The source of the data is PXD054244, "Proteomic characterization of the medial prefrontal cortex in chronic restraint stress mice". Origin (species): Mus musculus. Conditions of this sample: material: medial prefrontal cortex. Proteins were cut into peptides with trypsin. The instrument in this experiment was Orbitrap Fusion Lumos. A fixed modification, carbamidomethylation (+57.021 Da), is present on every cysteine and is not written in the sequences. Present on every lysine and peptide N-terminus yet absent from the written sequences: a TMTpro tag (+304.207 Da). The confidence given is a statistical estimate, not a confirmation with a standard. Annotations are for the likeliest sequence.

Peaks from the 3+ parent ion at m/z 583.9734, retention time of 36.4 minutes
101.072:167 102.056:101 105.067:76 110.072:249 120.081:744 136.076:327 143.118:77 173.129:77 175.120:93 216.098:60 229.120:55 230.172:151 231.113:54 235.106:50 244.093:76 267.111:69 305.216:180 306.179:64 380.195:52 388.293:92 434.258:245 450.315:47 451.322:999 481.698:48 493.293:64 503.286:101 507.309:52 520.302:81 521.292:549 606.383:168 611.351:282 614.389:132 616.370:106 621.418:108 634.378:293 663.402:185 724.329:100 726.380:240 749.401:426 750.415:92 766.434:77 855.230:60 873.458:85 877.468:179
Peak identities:
451.322  y1
611.351  y2
306.179  y2++
726.380  y3
873.458  y4
434.258  b1
521.292  b2
634.378  b3
749.401  b4
877.468  b5
503.286  b2-H2O
616.370  b3-H2O
493.293  a2
606.383  a3
216.098  int(DQ-CO)
229.120  int(LD)
244.093  int(DQ)
101.072  immonium Q
102.056  immonium E
120.081  immonium F
305.216  whole tag
Candidate: ESLDQFDCK (firm)
Modified residues: only the fixed ones; Monoisotopic mass: 1748.8900 Da; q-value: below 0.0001